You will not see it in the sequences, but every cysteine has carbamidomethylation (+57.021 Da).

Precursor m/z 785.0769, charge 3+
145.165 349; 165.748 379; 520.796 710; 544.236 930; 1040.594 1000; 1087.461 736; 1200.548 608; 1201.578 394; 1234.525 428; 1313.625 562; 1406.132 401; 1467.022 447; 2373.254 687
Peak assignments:
  1040.594 y10
  520.796 y10++
  1087.461 b9
  544.236 b9++
  1200.548 b10
  1313.625 b11
Proposed sequence: RSEDQLDNELLPFHGAIVTAK
Confidence: low

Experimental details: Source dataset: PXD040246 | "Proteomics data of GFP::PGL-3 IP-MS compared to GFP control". This sample is of Caenorhabditis elegans origin. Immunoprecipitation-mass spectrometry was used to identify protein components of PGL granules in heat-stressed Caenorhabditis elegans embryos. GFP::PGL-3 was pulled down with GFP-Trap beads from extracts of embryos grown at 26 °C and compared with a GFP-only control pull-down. Peptides were generated by digestion with trypsin. Fragment spectra were generated by HCD and measured on Orbitrap Exploris 480.